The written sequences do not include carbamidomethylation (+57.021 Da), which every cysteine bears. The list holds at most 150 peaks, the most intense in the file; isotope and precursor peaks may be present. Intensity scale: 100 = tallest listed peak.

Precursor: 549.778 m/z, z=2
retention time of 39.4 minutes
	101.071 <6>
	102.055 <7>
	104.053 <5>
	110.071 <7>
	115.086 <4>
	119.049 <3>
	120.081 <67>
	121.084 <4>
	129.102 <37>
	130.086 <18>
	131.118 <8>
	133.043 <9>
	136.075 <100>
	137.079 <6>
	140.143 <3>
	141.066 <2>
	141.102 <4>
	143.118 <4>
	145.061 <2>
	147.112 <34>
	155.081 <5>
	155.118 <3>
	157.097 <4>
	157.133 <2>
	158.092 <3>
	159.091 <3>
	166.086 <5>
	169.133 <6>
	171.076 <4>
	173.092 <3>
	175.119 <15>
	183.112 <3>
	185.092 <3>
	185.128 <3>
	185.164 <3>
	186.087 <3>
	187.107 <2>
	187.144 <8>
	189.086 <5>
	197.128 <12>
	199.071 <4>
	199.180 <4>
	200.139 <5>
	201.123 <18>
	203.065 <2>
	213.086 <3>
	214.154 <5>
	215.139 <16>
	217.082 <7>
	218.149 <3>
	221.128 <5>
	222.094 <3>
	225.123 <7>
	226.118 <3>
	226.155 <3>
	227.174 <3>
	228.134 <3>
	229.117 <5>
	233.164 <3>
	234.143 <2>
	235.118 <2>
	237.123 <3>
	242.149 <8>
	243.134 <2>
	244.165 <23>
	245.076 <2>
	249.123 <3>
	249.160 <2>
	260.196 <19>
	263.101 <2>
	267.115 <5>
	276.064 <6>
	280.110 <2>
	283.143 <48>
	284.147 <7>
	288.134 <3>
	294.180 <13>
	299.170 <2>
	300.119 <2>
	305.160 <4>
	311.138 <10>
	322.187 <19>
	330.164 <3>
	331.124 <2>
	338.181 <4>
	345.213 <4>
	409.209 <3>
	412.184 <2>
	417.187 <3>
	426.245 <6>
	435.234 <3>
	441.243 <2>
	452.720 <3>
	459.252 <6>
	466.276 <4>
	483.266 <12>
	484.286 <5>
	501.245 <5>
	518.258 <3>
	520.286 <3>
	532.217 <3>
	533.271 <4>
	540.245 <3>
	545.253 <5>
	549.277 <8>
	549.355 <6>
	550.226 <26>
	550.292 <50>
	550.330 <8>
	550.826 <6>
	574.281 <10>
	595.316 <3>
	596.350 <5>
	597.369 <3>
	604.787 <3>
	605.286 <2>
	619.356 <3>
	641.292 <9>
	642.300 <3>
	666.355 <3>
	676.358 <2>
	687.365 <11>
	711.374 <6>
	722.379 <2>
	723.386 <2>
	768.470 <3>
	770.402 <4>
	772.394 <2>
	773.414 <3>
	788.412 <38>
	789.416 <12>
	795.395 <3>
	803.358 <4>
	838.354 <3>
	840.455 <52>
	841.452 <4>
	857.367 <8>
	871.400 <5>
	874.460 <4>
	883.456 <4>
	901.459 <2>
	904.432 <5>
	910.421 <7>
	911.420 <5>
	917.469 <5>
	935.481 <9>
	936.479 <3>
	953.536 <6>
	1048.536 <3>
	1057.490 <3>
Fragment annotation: 136.075 = Y immonium | 120.081 = F immonium | 283.143 = a2+ | 788.412 = y7+ | 129.102 = y1-H2O+ | 147.112 = y1+ | 244.165 = y2+ | 201.123 = internal-LD-CO | 130.086 = y1-NH3+ | 215.139 = internal-TL | 197.128 = internal-TL-H2O | 789.416 = y7+ iso1 | 687.365 = y6+ | 311.138 = b2+ | 574.281 = y5+ | 935.481 = y8+ | 187.144 = internal-TL-CO | 284.147 = a2+ iso1 | 137.079 = Y immonium iso1 | 459.252 = y4+ | 221.128 = y4-H2O++ | 917.469 = y8-H2O+ | 229.117 = internal-LD | 121.084 = F immonium iso1 | 770.402 = y7-H2O+ | 345.213 = y3+ | 249.123 = internal-FT | 330.164 = internal-TLD | 226.155 = y2-H2O+ | 936.479 = y8+ iso1 | 838.354 = b7-NH3+ | 412.184 = b3+ | 331.124 = internal-DNT | 441.243 = y4-H2O+
Suggested sequence: YFTLDNTPK
Assignment confidence: 0.99
Chemical formula: C51H75N11O16; Theoretical neutral mass: 1097.5393 Da; Share of listed intensity explained: 46%; Bond coverage: 8 of 8; Protein: Serine/threonine-protein phosphatase CPPED1-like (LOC116295662, A0A6P8HVP6); Location: 295-303; Measured neutral mass: 1097.541 Da; Order not shown by the fragments: none

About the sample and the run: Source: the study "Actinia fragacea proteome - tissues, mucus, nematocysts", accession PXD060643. Derived from Actinia fragacea. Digestion protease: trypsin. The mass spectrometer was Q Exactive HF.